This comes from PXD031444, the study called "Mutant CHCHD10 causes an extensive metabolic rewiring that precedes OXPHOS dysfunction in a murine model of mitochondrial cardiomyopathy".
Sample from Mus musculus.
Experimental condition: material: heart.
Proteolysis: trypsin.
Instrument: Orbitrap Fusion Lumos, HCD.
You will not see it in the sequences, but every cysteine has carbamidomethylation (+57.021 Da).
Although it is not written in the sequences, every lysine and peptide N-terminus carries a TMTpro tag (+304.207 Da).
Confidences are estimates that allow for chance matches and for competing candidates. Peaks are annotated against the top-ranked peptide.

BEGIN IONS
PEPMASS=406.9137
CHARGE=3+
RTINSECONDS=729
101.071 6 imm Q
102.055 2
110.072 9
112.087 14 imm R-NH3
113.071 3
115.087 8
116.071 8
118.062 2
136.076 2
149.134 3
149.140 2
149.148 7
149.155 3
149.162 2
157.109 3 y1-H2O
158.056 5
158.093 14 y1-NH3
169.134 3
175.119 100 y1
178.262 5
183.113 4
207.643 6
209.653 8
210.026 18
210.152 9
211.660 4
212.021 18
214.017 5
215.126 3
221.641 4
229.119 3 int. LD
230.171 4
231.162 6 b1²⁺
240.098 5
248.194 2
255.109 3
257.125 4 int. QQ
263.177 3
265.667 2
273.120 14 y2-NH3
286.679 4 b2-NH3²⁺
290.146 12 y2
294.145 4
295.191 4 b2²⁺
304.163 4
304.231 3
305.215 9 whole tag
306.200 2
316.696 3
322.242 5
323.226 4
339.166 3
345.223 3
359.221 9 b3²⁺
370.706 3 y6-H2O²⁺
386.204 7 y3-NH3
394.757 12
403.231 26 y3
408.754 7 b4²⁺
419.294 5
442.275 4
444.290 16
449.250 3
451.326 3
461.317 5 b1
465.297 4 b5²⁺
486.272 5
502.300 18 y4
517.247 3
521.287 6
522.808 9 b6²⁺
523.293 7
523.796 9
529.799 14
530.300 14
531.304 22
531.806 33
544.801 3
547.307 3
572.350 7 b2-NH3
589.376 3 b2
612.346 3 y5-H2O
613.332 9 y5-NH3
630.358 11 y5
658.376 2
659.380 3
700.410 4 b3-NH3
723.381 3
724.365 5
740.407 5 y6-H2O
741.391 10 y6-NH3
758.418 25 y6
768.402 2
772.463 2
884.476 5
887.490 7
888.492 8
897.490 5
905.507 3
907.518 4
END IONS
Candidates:
* RQQVLDR: 0.99
PTMs: only the fixed ones
Chemical formula: C45[13C]7H92N16[15N]2O15
Precursor mass error: +2.3 ppm
Share of listed intensity explained: 47%
Cleavages seen: 6 of 6
Protein's organism: Mus musculus